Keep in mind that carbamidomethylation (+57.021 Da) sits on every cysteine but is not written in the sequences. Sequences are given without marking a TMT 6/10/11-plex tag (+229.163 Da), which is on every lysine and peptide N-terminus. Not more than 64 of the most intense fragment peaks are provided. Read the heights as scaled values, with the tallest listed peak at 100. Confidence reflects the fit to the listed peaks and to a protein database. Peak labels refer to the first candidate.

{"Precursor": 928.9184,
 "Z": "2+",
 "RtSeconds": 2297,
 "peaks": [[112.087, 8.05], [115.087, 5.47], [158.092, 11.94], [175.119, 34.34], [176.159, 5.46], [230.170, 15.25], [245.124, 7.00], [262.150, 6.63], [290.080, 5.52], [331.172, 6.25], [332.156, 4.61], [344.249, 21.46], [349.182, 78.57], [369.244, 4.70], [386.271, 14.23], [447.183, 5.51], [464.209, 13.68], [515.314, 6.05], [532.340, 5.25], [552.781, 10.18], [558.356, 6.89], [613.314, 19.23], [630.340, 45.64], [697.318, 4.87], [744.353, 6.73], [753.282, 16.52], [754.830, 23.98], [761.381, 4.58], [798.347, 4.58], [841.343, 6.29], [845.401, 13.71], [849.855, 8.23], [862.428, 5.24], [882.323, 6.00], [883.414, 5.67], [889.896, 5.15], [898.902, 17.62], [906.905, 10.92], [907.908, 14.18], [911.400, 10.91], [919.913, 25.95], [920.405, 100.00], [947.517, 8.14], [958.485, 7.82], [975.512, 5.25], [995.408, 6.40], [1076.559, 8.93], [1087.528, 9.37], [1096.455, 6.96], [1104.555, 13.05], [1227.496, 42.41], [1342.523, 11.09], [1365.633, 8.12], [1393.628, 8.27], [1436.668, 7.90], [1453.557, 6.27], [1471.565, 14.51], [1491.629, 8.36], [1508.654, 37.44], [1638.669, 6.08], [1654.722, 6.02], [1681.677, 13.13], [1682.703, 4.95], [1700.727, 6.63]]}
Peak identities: 175.119: y1, 262.150: y2, 349.182: y3, 464.209: y4, 753.282: y6, 882.323: y7, 995.408: y8, 1096.455: y9, 1227.496: y10, 1342.523: y11, 1471.565: y12, 386.271: b1, 515.314: b2, 630.340: b3, 761.381: b4, 862.428: b5, 975.512: b6, 1104.555: b7, 552.781: b7^2+, 1393.628: b9, 697.318: b9^2+, 1508.654: b10, 754.830: b10^2+, 798.347: b11^2+, 1682.703: b12, 158.092: y1-NH3, 245.124: y2-NH3, 331.172: y3-H2O, 332.156: y3-NH3, 447.183: y4-NH3, 1453.557: y12-H2O, 613.314: b3-NH3, 744.353: b4-NH3, 845.401: b5-NH3, 958.485: b6-NH3, 1087.528: b7-NH3, 1491.629: b10-NH3, 947.517: a6, 1076.559: a7, 1365.633: a9, 1654.722: a12, 919.913: p-H2O^2+, 920.405: p-NH3^2+, 290.080: internal EC, 112.087: Imm-R-NH3, 230.170: tag ion
Best hit: REDMTIECEDSSR - secure
Chemical formula: C69[13C]4H122N21[15N]O30S2 | Matched intensity: 82% | Protein's organism: Drosophila melanogaster | Precursor neutral mass: 1855.822 Da

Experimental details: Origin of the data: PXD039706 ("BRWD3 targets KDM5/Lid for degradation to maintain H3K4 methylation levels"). The sample was sourced from Drosophila melanogaster. Sample details: material: embryos; time: 18-24 h after egg laying; extract: anti-HA immunoprecipitation; mixed conditions: BRWD3-HA IP and Oregon-R control IP, 3 replicates each. enzyme=trypsin. Acquisition details: instrument Orbitrap Fusion, fragmentation HCD.